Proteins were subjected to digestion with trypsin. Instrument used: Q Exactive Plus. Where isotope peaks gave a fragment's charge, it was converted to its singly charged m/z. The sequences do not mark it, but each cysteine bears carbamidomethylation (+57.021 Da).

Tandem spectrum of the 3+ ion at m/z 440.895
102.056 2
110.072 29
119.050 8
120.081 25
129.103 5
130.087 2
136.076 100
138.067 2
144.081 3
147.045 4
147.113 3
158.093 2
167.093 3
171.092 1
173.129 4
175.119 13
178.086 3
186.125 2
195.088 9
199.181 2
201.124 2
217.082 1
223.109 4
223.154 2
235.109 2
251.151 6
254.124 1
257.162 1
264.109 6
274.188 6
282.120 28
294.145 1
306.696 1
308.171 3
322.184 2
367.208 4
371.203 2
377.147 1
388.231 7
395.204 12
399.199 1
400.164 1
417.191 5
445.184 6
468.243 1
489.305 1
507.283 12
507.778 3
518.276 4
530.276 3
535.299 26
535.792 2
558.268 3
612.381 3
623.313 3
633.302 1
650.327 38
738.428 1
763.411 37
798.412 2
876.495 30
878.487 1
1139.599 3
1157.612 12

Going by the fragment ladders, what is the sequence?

Given a precursor m/z of 440.895 and a charge of 3+, the neutral mass equals 1319.663 Da.

y series, C-terminal residue first, counted from water plus a proton (19.018):
y1 175.119: +156.101 = R
y2 274.188: +99.069 = V
y3 388.231: +114.043 = N
y4 535.299: +147.068 = F
y5 650.327: +115.028 = D
y6 763.411: +113.084 = L/I
y7 876.495: +113.084 = L/I
y? 1157.612: +281.117 = a gap of unknown composition
Taking the last y ion from MH+ leaves 163.06 = Y

For the b series, read from the N-terminus and start from a proton (1.007):
b? 445.184: +444.177 = a gap of unknown composition
b? 558.268: +113.084 = L/I

The steps fix Y<gap 281.117>LLDFNVR, where a mass stands for residues that they leave open. L is written for L/I.

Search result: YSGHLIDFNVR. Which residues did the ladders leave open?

The gap of 281.117 is SGH, calculated 281.112.
Peptide mass: 1319.662 Da (calculated).

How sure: firm
Peak identities:
* 110.072 = imm(H)
* 120.081 = imm(F)
* 136.076 = imm(Y)
* 158.093 = y1-NH3
* 167.093 = internal GH-CO
* 175.119 = y1
* 195.088 = internal GH
* 223.109 = a2
* 223.154 = internal HL-CO
* 251.151 = internal HL
* 257.162 = y2-NH3
* 264.109 = internal SGH-H2O
* 274.188 = y2
* 282.120 = internal SGH
* 308.171 = internal GHL
* 371.203 = y3-NH3
* 377.147 = internal DFN
* 388.231 = y3
* 395.204 = internal SGHL
* 417.191 = a4
* 445.184 = b4
* 507.283 = y8^2
* 518.276 = y4-NH3
* 530.276 = a5
* 535.299 = y4
* 535.792 = y9^2
* 558.268 = b5
* 633.302 = y5-NH3
* 650.327 = y5
* 763.411 = y6
* 876.495 = y7
* 1139.599 = y10-H2O
* 1157.612 = y10